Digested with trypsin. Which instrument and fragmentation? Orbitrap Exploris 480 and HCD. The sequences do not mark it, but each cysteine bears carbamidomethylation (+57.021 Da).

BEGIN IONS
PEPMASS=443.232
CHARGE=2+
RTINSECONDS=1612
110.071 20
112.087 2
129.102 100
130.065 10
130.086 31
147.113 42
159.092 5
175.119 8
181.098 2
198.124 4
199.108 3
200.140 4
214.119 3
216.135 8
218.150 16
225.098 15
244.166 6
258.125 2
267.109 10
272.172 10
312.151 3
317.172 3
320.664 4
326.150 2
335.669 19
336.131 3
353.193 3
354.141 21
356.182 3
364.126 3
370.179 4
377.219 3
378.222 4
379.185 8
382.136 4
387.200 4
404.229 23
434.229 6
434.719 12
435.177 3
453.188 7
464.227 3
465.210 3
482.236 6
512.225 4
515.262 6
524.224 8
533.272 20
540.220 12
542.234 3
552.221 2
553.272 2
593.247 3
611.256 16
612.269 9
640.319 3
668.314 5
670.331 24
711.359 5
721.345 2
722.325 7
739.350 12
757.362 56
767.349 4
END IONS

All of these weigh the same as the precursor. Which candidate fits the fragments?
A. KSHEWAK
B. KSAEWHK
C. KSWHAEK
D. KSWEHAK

Chosen: A (KSHEWAK). Matched ions (b and y): 14 for A, 8 for B, 8 for C and 10 for D.

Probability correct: 0.99
Ion assignments: 110.07 = Imm-H | 129.10 = y(1)-H2O | 130.09 = y(1)-NH3 | 147.11 = y(1) | 159.09 = Imm-W | 198.12 = b(2)-H2O | 199.11 = b(2)-NH3 | 200.14 = y(2)-H2O | 216.14 = b(2) | 218.15 = y(2) | 225.10 = SH internal | 258.13 = WA internal | 267.11 = HE internal | 326.15 = b(5)-NH3²⁺ | 335.67 = y(5)²⁺ | 336.13 = SHE-H2O internal | 353.19 = b(3) | 354.14 = SHE internal | 370.18 = b(6)²⁺ | 379.19 = y(6)²⁺ | 387.20 = y(3)-NH3 | 404.23 = y(3) | 434.23 = precursor-H2O²⁺ | 434.72 = precursor-NH3²⁺ | 435.18 = HEW-H2O internal | 453.19 = HEW internal | 464.23 = b(4)-H2O | 465.21 = b(4)-NH3 | 482.24 = b(4) | 515.26 = y(4)-H2O | 524.22 = HEWA internal | 533.27 = y(4) | 540.22 = SHEW internal | 640.32 = a(5) | 668.31 = b(5) | 670.33 = y(5) | 711.36 = a(6) | 721.35 = b(6)-H2O | 722.33 = b(6)-NH3 | 739.35 = b(6) | 757.36 = y(6)